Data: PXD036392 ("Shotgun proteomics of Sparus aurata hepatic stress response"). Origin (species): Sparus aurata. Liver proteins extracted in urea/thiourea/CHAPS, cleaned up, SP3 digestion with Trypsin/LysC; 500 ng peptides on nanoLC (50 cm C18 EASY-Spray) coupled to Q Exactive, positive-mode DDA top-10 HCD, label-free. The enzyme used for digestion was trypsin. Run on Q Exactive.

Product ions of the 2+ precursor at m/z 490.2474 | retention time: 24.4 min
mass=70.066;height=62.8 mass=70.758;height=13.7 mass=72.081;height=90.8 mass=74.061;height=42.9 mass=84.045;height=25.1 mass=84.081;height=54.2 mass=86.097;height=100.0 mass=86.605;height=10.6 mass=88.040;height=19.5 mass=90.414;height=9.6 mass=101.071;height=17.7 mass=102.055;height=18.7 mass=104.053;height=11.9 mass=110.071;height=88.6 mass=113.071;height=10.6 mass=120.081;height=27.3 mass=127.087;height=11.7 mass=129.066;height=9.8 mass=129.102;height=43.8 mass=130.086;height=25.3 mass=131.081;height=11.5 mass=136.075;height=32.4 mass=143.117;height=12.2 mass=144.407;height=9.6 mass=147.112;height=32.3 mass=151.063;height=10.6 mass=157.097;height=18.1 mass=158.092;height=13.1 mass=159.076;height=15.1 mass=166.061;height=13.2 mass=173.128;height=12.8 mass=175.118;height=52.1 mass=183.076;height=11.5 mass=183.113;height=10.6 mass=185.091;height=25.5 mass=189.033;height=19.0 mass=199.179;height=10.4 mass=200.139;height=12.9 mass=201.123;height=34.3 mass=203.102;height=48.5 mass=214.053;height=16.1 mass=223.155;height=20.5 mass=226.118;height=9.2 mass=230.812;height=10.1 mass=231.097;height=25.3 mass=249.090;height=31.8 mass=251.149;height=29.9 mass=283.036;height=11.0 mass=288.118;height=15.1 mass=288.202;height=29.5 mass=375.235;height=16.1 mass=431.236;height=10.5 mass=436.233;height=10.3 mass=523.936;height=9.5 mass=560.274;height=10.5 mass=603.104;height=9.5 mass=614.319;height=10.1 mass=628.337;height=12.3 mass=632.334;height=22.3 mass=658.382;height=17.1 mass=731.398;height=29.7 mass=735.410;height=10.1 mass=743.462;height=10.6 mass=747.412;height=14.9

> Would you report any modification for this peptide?
Yes. What should be reported: oxidation on M2.

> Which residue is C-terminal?
Arginine (R).

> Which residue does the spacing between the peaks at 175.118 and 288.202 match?
For a gap of 113.084, the match is leucine or isoleucine (L/I), with residue mass 113.084.

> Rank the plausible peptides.
TM(+15.99)VQESLR, 0.98

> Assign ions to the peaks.
86.097 is Imm-L/I | 72.081 is Imm-V | 175.118 is y1 | 74.061 is a1 | 249.090 is b2 | 731.398 is y6 | 288.202 is y2 | 185.091 is b2-CH4SO | 84.045 is Imm-E-H2O | 632.334 is y5 | 102.055 is Imm-E | 101.071 is Imm-Q | 375.235 is y3 | 158.092 is y1-NH3 | 104.053 is Imm-M | 614.319 is y5-H2O